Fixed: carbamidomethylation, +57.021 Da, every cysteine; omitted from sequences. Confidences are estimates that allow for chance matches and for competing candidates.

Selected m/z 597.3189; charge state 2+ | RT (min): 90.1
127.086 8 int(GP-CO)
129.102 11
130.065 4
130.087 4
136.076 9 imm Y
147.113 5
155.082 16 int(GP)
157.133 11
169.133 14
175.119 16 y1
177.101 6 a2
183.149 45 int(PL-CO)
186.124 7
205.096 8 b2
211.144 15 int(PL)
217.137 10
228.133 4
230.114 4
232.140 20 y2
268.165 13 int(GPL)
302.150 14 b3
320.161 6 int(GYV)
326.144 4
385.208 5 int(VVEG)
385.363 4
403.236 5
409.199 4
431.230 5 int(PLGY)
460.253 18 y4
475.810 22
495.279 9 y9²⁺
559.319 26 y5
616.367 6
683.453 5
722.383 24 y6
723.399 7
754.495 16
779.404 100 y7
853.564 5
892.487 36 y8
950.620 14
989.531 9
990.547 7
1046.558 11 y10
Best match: FGPLGYVVEGR - 99%
Calculated mass: 1192.6241 Da; Precursor mass error: -0.7 ppm; Matched intensity: 69%; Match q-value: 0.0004; Protein: Periplasmic L-asparaginase II (ansB, Q1LN10); Residues: 225-235; Order taken from the database: V8-E9

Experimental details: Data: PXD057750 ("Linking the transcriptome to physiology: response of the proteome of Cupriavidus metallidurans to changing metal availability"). Material from Cupriavidus metallidurans CH34 was analysed. The sample: medium: Tris-buffered mineral salt medium with sodium gluconate. Cleaved with trypsin. Fragment spectra were generated by HCD and measured on Orbitrap Exploris 480.